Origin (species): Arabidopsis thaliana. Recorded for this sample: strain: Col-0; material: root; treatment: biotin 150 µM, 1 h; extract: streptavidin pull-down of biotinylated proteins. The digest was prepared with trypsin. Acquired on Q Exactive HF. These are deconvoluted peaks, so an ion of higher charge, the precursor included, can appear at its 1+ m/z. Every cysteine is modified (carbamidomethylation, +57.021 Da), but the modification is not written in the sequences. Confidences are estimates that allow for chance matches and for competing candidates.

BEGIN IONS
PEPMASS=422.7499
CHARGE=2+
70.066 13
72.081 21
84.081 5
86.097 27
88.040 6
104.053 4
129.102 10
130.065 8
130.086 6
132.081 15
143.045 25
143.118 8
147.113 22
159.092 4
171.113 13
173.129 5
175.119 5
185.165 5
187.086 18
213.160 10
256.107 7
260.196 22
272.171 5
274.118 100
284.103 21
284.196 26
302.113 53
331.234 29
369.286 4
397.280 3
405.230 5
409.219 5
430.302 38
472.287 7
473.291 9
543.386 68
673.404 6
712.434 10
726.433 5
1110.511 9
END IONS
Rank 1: DWIVALK (prob. 0.99)
Mods: none | Molecular formula: C41H65N9O10 | Theoretical neutral mass: 843.4854 Da | Precursor mass error: -0.2 ppm | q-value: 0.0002 | Neutral mass: 843.485 Da | Residues the ladder does not order: D1-W2
Peak assignments:
| m/z | ion |
|---|---|
| 147.113 | y1 |
| 260.196 | y2 |
| 331.234 | y3 |
| 430.302 | y4 |
| 543.386 | y5 |
| 302.113 | b2 |
| 129.102 | y1-H2O |
| 130.086 | y1-NH3 |
| 712.434 | y6-NH3 |
| 284.103 | b2-H2O |
| 88.040 | a1 |
| 274.118 | a2 |
| 143.118 | internal VA-CO |
| 171.113 | internal VA |
| 185.165 | internal IV-CO |
| 213.160 | internal IV |
| 284.196 | internal IVA |
| 397.280 | internal IVAL |
| 72.081 | imm. V |
| 84.081 | imm. K-NH3 |
| 86.097 | imm. L/I |
| 159.092 | imm. W |